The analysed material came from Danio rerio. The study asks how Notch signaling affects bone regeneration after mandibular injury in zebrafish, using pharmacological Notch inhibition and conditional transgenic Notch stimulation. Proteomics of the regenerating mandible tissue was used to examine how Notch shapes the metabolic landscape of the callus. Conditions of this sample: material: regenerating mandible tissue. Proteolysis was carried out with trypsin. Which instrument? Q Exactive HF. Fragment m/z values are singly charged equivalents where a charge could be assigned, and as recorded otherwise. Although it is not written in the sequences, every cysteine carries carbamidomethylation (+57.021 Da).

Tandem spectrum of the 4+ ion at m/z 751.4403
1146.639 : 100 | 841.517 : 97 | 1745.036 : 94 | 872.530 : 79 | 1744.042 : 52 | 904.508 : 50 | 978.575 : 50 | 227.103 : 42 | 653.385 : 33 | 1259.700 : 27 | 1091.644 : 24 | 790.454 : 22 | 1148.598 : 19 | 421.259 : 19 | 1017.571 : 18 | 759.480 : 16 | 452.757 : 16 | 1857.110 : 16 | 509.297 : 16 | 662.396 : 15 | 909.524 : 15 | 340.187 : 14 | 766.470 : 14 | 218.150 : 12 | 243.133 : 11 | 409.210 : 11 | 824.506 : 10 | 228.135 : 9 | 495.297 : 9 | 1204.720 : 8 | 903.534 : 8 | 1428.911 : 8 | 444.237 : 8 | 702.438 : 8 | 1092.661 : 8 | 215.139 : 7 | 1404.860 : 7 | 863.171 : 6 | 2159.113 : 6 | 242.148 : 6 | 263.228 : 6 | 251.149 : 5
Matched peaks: 215.139 is int(IE-CO), 218.150 is y2, 227.103 is int(PE), 228.135 is int(NI), 242.148 is int(LQ), 243.133 is int(IE), 251.149 is int(LH), 340.187 is int(EIP), 421.259 is b4, 444.237 is b8-NH3^2, 452.757 is b8^2, 509.297 is b9^2, 653.385 is int(PEISLL), 662.396 is b6, 759.480 is y14^2, 790.454 is b7, 841.517 is y8, 872.530 is y16^2, 904.508 is b8, 978.575 is y9, 1017.571 is b9, 1091.644 is y10, 1146.639 is b10, 1204.720 is y11, 1259.700 is b11, 1404.860 is y13, 1744.042 is y16, 1745.036 is y16 isotope, 1857.110 is y17
Proposed sequence: GLLHLQQNIEIPEISLLIHPIISNVAK - 0.99
PTMs: none | Molecular formula: C138H232N36O38 | Theoretical neutral mass: 3001.7328 Da | Backbone bonds with an ion: 14 of 26 | Protein: Cytoplasmic dynein 1 heavy chain 1 (dync1h1, Q2LEK1) | Observed mass: 3001.732 Da